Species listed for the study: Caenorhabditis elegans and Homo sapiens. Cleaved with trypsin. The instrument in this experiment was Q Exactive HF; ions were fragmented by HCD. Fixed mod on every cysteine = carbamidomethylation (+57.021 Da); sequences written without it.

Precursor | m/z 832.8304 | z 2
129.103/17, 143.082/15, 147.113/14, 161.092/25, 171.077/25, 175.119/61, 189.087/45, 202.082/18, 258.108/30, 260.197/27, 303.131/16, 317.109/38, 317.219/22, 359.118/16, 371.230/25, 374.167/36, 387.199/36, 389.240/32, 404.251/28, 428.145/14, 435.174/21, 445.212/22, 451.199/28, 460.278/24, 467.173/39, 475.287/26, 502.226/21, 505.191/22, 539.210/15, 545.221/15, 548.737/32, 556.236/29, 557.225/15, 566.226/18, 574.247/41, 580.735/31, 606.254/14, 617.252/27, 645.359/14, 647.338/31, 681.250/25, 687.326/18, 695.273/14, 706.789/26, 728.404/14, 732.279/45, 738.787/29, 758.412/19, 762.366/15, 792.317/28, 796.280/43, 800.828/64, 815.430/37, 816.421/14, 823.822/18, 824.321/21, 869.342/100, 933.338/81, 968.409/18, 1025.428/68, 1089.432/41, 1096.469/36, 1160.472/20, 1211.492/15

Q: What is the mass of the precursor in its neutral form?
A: The neutral mass is 1663.646 Da, from (m/z − 1.00728) × 2.

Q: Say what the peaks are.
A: y1 = 175.119, y3 = 451.199, y4 = 566.226, y5 = 681.250, y6 = 796.280, y7 = 933.338, y7(2+) = 467.173, y9 = 1089.432, y9(2+) = 545.221, y10 = 1160.472, y10(2+) = 580.735, y12(2+) = 695.273, y13(2+) = 738.787, b2 = 189.087, b5 = 505.191, y3-CH4SO = 387.199, y4-CH4SO = 502.226, y5-CH4SO = 617.252, y6-CH4SO = 732.279, y7-CH4SO = 869.342, y7-CH4SO(2+) = 435.174, y8-CH4SO = 968.409, y9-CH4SO = 1025.428, y10-CH4SO = 1096.469, y10-CH4SO(2+) = 548.737, y11-CH4SO = 1211.492, y13-CH4SO(2+) = 706.789, b2-H2O = 171.077, b3-H2O = 258.108, a2 = 161.092, prec-CH4SO(2+) = 800.828, prec-H2O(2+) = 823.822, prec-NH3(2+) = 824.321, internal-TSN = 303.131, internal-SND = 317.109

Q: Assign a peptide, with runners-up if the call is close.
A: STSNDAGVHDDDM[Oxidation]ER (confidence 0.99)

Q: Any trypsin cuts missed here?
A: Count: 0.

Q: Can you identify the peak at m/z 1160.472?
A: m/z 1160.472 = y10; the last 10 residues (AGVHDDDMER), charge 1+.

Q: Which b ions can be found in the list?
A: b2 and b5.